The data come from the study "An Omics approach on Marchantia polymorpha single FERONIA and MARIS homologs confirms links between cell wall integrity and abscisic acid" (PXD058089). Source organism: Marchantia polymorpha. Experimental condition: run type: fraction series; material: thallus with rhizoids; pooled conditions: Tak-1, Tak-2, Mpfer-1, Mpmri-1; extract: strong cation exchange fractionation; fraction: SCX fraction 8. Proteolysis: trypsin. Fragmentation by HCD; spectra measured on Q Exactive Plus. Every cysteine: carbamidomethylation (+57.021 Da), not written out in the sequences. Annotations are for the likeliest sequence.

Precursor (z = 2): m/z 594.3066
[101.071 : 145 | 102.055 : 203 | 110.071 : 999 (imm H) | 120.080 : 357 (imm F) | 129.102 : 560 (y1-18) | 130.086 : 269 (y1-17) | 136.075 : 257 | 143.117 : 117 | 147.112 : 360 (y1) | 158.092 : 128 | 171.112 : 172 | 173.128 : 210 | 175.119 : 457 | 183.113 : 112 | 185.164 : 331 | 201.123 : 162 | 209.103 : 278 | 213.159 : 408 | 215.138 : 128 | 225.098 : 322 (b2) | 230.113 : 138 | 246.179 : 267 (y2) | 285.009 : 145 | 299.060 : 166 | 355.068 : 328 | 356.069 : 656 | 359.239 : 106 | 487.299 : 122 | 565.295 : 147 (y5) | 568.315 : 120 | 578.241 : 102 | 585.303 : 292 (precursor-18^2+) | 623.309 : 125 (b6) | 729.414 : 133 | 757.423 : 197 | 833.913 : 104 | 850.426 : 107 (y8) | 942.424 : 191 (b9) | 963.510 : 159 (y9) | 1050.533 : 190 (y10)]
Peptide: HSLAVDFGDVK
ID confidence: very strong, 99%
Not ruled out: -
Modifications: none
Formula: C53H82N14O17
Theoretical neutral mass: 1186.5982 Da
Explained intensity: 45%
Bonds covered: 6 of 10
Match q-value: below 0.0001
Precursor neutral mass: 1186.599 Da
Stretches of unproven order: A4-D6, F7-D9